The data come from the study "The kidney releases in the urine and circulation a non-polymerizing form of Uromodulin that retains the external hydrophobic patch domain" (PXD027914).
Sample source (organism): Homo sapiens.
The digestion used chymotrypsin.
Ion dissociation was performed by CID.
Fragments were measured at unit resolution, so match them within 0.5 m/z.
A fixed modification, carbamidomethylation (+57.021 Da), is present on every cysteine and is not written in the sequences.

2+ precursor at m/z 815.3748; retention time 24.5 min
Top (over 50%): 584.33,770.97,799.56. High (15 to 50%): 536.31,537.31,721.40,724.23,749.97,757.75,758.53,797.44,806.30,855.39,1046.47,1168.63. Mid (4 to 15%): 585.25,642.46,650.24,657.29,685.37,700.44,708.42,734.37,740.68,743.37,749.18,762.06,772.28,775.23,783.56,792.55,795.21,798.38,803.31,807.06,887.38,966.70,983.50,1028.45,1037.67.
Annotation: y5 at 584.33 | y8 at 855.39 | y9 at 983.50 | y11 at 1168.63 | y12++ at 642.46 | y14++ at 757.75 | b7 at 775.23 | b10 at 1046.47 | b10-H2O at 1028.45 | p-H2O++ at 806.30 | y5 13C at 585.25
Candidates, best first:
1) DCADGKKPSSPPEEL [confident]
Modifications: only the fixed ones
Calculated monoisotopic mass: 1628.7352 Da
Precursor error: -0.1 ppm
Explained intensity: 30%
Backbone bonds with an ion: 6 of 14
Neutral mass: 1628.735 Da
Cleavage: one end was not made by the enzyme
Order not shown by the fragments: C2-A3, G5-K6, P8-S10, P11-L15